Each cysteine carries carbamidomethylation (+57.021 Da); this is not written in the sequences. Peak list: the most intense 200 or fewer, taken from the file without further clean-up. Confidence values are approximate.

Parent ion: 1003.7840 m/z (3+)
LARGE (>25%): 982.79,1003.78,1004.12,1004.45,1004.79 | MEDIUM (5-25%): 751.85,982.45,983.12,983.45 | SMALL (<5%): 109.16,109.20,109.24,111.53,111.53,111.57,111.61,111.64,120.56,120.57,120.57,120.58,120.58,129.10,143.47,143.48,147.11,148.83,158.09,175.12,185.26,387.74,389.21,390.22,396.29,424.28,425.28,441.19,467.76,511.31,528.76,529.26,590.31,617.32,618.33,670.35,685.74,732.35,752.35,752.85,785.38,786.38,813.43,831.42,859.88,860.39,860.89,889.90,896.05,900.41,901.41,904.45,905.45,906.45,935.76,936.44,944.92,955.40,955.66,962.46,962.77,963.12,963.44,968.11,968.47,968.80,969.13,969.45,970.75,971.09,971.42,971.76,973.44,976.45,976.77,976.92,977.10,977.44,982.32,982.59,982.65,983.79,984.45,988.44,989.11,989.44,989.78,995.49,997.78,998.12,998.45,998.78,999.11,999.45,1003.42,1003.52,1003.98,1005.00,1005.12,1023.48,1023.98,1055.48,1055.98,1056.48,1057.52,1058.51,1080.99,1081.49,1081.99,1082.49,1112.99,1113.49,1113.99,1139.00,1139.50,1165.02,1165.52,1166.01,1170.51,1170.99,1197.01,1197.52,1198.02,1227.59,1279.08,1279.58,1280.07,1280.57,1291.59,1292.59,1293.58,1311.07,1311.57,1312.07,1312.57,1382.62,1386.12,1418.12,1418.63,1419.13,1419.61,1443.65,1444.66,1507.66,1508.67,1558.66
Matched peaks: none
Assignment: unassigned

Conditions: This sample is of Caenorhabditis elegans origin. Experimental condition: treatment: BS3 cross-linking; dose: 0.5 mM BS3; extract: in-gel trypsin digest of cross-linked bands. Peptides were generated by digestion with trypsin. Note that the instrument was Orbitrap Ascend.